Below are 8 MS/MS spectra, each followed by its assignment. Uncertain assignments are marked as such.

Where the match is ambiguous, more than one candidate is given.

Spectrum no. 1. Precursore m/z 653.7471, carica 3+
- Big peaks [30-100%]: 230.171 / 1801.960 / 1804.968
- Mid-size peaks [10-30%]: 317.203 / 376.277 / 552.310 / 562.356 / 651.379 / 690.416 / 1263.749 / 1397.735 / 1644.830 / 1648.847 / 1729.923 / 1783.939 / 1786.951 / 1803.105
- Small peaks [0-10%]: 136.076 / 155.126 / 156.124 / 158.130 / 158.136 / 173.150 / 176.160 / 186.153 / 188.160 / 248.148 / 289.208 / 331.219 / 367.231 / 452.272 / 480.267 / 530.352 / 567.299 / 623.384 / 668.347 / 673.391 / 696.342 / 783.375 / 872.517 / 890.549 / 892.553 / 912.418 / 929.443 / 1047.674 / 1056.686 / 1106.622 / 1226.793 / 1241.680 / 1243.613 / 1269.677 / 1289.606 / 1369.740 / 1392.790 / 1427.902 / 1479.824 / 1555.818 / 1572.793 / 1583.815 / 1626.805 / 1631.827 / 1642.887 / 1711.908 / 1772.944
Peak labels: y1 at 376.277, y3 at 530.352, y10 at 1427.902, b1 at 331.219, b6 at 1056.686, b8 at 1226.793, intact tag at 230.171
Peptide: (tmt)-TVTPAK(tmt)AVTTPGK(tmt) as its M+1 isotope
Estimated probability: 60%
Runners-up: none close
Precursor neutral mass: 1958.219 Da (M+1 peak)

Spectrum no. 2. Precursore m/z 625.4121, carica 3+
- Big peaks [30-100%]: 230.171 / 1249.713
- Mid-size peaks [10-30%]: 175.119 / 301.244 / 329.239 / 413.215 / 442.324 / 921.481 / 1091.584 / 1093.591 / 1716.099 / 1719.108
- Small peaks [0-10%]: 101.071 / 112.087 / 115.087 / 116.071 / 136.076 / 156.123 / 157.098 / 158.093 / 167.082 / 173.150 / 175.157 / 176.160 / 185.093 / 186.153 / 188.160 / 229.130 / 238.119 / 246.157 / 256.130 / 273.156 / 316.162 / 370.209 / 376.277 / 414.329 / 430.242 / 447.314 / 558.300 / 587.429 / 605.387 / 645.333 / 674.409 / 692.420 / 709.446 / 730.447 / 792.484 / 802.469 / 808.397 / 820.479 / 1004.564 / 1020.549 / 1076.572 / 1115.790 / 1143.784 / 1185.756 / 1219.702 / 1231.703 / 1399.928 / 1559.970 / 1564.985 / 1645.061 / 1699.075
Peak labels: y1 at 376.277, y2 at 447.314, y4 at 730.447, b1 at 587.429, b4 at 1143.784, a4 at 1115.790, imm. Q at 101.071, intact tag at 230.171
Peptide: (tmt)-K(tmt)AQK(tmt)PWAK(tmt) as its M+1 isotope
Estimated probability: 70%
Runners-up: none close
Precursor neutral mass: 1873.214 Da (M+1 peak)

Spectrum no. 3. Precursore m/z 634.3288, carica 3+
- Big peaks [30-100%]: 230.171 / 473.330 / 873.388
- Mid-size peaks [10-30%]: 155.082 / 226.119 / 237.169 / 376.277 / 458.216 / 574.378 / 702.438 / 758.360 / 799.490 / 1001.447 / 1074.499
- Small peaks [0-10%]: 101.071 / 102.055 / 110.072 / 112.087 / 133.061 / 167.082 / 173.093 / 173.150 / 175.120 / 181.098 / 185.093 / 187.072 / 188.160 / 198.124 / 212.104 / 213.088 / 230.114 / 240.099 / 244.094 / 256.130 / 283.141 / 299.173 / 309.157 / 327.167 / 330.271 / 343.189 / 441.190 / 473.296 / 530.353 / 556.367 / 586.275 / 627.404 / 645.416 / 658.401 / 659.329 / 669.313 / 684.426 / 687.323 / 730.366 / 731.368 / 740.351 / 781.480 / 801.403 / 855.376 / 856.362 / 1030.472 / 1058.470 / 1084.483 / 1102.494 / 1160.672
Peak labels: y1 at 376.277, y2 at 473.330, y2++ at 237.169, y3 at 574.378, y4 at 645.416, y5 at 702.438, y6 at 799.490, b2 at 343.189, b3 at 458.216, b4 at 586.275, b5 at 687.323, b6 at 758.360, b7 at 873.388, b8 at 1001.447, b9 at 1102.494, y3-H2O at 556.367, y4-H2O at 627.404, y5-H2O at 684.426, y6-H2O at 781.480, b3-NH3 at 441.190, b5-H2O at 669.313, b6-H2O at 740.351, b7-H2O at 855.376, b7-NH3 at 856.362, b9-H2O at 1084.483, a5 at 659.329, a6 at 730.366, a9 at 1074.499, int. PG at 155.082, int. TA at 173.093, int. AD at 187.072, int. QT-H2O at 212.104, int. PGA at 226.119, int. QT at 230.114, int. DQ at 244.094, int. TPG at 256.130, int. QTP-H2O at 309.157, int. QTP at 327.167, imm. Q at 101.071, imm. R-NH3 at 112.087, intact tag at 230.171
Peptide: RWDQTADQTPGATPK(tmt)
Estimated probability: 99%
Runners-up: none close
Formula: C79[13C]4H130N23[15N]O27 | Calculated mass: 1899.9642 Da | Bond coverage: 13 of 14 | Precursor neutral mass: 1899.965 Da | Stretches of unproven order: R1-W2

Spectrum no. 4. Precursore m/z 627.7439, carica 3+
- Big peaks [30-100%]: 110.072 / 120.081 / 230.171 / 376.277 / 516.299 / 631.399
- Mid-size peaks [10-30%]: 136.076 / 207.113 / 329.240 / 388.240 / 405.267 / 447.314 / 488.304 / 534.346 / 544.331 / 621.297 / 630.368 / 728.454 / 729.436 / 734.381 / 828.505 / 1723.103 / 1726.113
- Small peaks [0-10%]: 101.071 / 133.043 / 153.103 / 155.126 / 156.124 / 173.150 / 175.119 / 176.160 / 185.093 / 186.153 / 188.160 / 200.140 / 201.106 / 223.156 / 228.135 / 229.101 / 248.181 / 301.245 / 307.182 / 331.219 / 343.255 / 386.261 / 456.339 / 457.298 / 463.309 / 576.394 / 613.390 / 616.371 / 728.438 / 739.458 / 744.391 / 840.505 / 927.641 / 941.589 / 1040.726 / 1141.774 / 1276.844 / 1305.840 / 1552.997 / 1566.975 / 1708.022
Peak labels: y1 at 376.277, y2 at 463.309, y3 at 576.394, y4 at 739.458, y5 at 840.505, b1 at 329.240, b2 at 386.261, b3 at 457.298, b5 at 927.641, b6 at 1040.726, b7 at 1141.774, y2-H2O++ at 223.156, a1 at 301.245, imm. Y at 136.076, intact tag at 230.171
Peptide: (tmt)-VGAIK(tmt)LTYISK(tmt) as its M+1 isotope
Estimated probability: 99%
Runners-up: none close
Formula: C80[13C]12H157N16[15N]3O21 | Calculated mass: 1879.2115 Da | Bond coverage: 9 of 10 | Precursor neutral mass: 1880.210 Da (M+1 peak) | Stretches of unproven order: I4-K5

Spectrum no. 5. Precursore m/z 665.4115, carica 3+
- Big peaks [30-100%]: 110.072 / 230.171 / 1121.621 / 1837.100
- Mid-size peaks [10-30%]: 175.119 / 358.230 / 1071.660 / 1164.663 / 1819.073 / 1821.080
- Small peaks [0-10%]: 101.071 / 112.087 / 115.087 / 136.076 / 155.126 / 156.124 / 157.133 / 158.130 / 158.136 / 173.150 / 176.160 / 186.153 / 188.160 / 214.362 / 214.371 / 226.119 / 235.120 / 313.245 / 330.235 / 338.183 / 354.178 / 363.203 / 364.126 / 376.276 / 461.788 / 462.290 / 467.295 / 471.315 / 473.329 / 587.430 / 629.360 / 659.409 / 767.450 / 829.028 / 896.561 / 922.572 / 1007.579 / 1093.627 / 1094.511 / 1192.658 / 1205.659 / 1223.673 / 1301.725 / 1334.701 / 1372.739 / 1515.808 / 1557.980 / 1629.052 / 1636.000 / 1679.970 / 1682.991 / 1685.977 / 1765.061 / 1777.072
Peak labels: y1 at 175.119, y2 at 338.183, y5 at 922.572, y5++ at 461.788, y9 at 1636.000, b1 at 358.230, b2 at 471.315, b5 at 1071.660, a1 at 330.235, prec-NH3+++ at 659.409, imm. Q at 101.071, imm. R-NH3 at 112.087, imm. Y at 136.076, intact tag at 230.171, y5++ isotope at 462.290
Peptide: (tmt)-QLQK(tmt)DK(tmt)QVYR as its M+1 isotope
Estimated probability: 98%
Runners-up: none close
Formula: C81[13C]12H156N21[15N]3O23 | Calculated mass: 1992.2089 Da | Bond coverage: 5 of 9 | Precursor neutral mass: 1993.213 Da (M+1 peak) | Stretches of unproven order: Q3-D5, K6-V8

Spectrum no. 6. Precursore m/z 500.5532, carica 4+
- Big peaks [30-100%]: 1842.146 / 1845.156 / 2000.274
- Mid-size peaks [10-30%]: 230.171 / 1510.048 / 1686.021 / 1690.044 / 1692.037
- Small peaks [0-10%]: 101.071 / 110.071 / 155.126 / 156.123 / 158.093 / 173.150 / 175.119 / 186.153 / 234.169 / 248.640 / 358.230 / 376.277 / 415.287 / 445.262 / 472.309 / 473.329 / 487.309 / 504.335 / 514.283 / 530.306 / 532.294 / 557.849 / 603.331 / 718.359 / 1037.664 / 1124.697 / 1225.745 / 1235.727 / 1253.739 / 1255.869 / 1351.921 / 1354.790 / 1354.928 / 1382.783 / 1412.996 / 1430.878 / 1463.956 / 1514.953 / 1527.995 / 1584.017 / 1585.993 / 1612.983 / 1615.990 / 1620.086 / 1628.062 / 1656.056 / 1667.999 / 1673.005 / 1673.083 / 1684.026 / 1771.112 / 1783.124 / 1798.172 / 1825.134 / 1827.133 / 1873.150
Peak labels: y1 at 376.277, y2 at 504.335, b5 at 1037.664, b6 at 1124.697, b7 at 1253.739, b8 at 1382.783, y2-NH3 at 487.309, b7-H2O at 1235.727, a7 at 1225.745, a8 at 1354.790, imm. Q at 101.071, imm. H at 110.071, intact tag at 230.171
Peptide: HK(tmt)K(tmt)GQSEEIQK(tmt)
Estimated probability: 90%
Runners-up: none close
Formula: C79[13C]12H154N21[15N]3O25 | Calculated mass: 1998.1831 Da | Bond coverage: 6 of 10 | Precursor neutral mass: 1998.184 Da | Stretches of unproven order: H1-Q5

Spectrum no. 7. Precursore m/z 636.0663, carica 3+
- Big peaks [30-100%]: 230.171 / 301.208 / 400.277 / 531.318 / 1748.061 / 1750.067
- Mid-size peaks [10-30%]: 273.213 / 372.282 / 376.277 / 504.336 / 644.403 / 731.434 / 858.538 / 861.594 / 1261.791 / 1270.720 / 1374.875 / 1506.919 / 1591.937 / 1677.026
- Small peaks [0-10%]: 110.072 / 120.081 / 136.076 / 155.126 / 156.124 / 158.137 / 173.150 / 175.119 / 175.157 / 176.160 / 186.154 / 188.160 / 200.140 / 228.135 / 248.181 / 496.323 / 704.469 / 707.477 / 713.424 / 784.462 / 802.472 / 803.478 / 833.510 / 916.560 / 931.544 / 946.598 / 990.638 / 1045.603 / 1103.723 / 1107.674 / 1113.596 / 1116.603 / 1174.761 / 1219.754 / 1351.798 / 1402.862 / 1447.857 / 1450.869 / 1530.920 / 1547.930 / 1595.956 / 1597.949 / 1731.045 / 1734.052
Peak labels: y1 at 376.277, y2 at 504.336, y3 at 861.594, y4 at 990.638, y5 at 1103.723, y6 at 1174.761, y7 at 1261.791, y8 at 1374.875, b1 at 301.208, b2 at 400.277, b3 at 531.318, b4 at 644.403, b5 at 731.434, b6 at 802.472, b5-H2O at 713.424, b6-H2O at 784.462, a1 at 273.213, a2 at 372.282, intact tag at 230.171, b6 isotope at 803.478
Peptide: (tmt)-AVMISAIEK(tmt)QK(tmt) as its M+1 isotope
Estimated probability: 99%
Runners-up: none close
Formula: C77[13C]12H156N17[15N]3O22S | Calculated mass: 1904.1737 Da | Bond coverage: 10 of 10 | Precursor neutral mass: 1905.177 Da (M+1 peak) | Stretches of unproven order: none

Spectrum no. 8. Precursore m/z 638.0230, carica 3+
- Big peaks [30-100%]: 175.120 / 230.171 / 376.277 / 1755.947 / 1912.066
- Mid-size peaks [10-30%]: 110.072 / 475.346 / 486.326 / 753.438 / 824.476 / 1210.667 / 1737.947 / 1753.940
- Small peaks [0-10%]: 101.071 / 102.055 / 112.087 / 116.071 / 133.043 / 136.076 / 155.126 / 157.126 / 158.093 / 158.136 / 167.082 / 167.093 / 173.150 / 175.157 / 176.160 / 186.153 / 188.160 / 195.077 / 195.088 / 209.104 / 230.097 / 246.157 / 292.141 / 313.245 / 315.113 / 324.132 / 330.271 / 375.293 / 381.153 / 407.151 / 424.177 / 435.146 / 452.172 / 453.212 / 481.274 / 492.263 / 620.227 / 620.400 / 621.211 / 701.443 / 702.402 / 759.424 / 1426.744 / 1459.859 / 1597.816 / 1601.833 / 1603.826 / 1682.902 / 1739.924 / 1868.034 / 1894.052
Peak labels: y1 at 175.120, y3 at 453.212, y8 at 1210.667, y10 at 1426.744, b2 at 486.326, b4 at 702.402, b5 at 759.424, b9 at 1459.859, b11 at 1737.947, y1-NH3 at 158.093, a1 at 330.271, prec at 1912.066, imm. Q at 101.071, imm. E at 102.055, imm. R-NH3 at 112.087, imm. Y at 136.076, intact tag at 230.171
Peptide: K(tmt)QSEGLTK(tmt)EYDR
Estimated probability: 60%
Runners-up: none close
Precursor neutral mass: 1911.047 Da

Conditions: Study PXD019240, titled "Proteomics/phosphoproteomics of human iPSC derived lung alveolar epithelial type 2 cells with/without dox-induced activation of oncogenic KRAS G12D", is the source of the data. Species: Homo sapiens. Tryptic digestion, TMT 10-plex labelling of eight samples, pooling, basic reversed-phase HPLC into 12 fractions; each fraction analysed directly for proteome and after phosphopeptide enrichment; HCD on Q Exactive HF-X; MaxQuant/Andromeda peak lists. Digestion enzyme: trypsin. The data come from Q Exactive HF-X. Charge deconvolution was applied to those fragments whose charge was readable.